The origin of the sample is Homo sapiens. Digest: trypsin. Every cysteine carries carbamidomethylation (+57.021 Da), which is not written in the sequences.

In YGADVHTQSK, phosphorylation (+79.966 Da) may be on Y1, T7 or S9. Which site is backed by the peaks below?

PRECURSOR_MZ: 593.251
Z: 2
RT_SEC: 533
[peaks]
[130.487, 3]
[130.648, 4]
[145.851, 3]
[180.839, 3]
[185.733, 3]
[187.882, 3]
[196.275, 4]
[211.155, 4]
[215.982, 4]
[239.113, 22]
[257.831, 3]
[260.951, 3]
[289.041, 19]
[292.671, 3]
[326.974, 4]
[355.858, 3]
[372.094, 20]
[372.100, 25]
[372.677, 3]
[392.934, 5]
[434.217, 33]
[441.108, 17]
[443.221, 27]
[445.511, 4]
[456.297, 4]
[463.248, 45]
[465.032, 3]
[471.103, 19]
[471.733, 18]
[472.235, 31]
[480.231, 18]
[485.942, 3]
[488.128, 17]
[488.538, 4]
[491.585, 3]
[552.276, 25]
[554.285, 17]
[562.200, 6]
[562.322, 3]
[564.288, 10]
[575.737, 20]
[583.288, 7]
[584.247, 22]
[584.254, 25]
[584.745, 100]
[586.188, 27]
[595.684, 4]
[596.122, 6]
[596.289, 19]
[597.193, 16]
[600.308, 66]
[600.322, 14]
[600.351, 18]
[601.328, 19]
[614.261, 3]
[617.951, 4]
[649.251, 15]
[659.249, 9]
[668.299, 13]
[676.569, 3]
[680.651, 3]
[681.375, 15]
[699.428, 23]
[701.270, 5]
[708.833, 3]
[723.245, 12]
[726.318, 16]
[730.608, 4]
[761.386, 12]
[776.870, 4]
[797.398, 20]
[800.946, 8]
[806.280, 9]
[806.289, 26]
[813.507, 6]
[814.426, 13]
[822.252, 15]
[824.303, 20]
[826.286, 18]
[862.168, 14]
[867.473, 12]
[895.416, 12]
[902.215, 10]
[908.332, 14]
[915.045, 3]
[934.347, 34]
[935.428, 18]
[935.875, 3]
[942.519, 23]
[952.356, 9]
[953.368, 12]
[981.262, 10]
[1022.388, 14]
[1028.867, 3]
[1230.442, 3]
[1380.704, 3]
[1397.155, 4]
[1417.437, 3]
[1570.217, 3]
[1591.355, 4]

Supporting ion data: y8++ at 443.221, y4+ at 463.248 and y5+ at 600.308. Fit: Y1, not T7. Supporting ion data: y8++ at 443.221, y4+ at 463.248 and y5+ at 600.308. Fit: Y1, not S9. The location is Y1: Y(ph)GADVHTQSK.

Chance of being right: 99%
Fragment ions: 463.248 is y4+, 600.308 is y5+, 443.221 is y8++, 471.733 is y9++, 372.094 is b3+, 586.188 is b5+, 723.245 is b6+, 952.356 is b8+, 434.217 is y8-H2O++, 806.289 is b7-H2O+, 934.347 is b8-H2O+, 584.247 is precursor-H2O++